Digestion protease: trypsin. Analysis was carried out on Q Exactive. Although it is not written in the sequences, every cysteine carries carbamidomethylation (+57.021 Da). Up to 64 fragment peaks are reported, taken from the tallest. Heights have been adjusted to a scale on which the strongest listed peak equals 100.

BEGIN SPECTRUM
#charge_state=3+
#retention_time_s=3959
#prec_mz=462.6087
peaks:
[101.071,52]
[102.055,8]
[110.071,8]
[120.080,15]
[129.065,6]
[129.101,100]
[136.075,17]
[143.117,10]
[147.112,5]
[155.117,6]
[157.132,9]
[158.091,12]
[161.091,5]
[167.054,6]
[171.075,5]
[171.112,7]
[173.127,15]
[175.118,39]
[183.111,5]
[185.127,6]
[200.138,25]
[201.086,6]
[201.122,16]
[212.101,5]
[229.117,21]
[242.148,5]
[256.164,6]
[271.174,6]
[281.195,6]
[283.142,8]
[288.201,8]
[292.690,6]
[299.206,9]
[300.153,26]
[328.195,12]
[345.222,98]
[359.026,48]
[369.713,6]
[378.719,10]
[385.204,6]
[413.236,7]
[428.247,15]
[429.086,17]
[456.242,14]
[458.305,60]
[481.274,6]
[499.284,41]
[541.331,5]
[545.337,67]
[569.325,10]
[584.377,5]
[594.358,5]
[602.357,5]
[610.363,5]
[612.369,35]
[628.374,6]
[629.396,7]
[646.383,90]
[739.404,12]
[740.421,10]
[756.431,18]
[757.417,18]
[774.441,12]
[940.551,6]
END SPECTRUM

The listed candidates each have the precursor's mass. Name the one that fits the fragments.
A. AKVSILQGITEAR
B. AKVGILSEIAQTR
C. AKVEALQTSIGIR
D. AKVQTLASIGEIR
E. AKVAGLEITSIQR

C: AKVEALQTSIGIR. Count of matched b and y ions: 3 for A, 3 for B, 13 for C, 4 for D and 3 for E.

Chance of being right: 0.98
Annotated peaks:
imm(Q) 101.071
imm(E) 102.055
int IG-CO 143.117
int AL-CO 157.132
y1-NH3 158.091
int IG 171.112
int SI-CO 173.127
y1 175.118
b2-NH3 183.111
int AL 185.127
b2 200.138
int EA 201.086
int SI 201.122
int VE 229.117
int LQ 242.148
y2-NH3 271.174
b3-H2O 281.195
y2 288.201
b3 299.206
int VEA 300.153
y3-NH3 328.195
y3 345.222
y7-H2O^2+ 378.719
int VEAL 413.236
b4 428.247
b9-NH3^2+ 456.242
y4 458.305
b5-H2O 481.274
b5 499.284
y5 545.337
a6 584.377
b6-H2O 594.358
b6 612.369
y6-H2O 628.374
y6 646.383
b7 740.421
y7-H2O 756.431
y7-NH3 757.417
y7 774.441
y9-H2O 940.551